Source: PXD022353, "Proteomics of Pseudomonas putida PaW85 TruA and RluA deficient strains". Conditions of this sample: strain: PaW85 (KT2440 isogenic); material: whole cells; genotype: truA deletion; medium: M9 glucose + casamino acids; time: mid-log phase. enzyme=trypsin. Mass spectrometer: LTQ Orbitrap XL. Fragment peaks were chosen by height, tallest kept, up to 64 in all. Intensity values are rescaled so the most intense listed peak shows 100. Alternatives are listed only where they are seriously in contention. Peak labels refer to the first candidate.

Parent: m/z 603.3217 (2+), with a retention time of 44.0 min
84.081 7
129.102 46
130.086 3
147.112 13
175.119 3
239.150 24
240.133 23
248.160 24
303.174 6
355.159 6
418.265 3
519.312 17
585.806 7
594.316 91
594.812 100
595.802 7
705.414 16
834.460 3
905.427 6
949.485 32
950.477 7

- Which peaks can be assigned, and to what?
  [(147.112, "y1+"), (248.160, "y2+"), (418.265, "y4+"), (519.312, "y5+"), (705.414, "y7+"), (834.460, "y8+"), (949.485, "y9+"), (129.102, "y1-H2O+"), (130.086, "y1-NH3+"), (239.150, "b2-H2O+"), (240.133, "b2-NH3+"), (355.159, "b3-NH3+"), (594.316, "parent-H2O++"), (594.812, "parent-NH3++"), (84.081, "Imm-K-NH3")]

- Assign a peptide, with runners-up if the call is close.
  QKDESVTGLTK 99%

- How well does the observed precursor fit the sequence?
  By calculation the m/z is 603.3222, which means an error of -0.9 ppm.

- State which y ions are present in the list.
  y1, y2, y4, y5, y7, y8 and y9.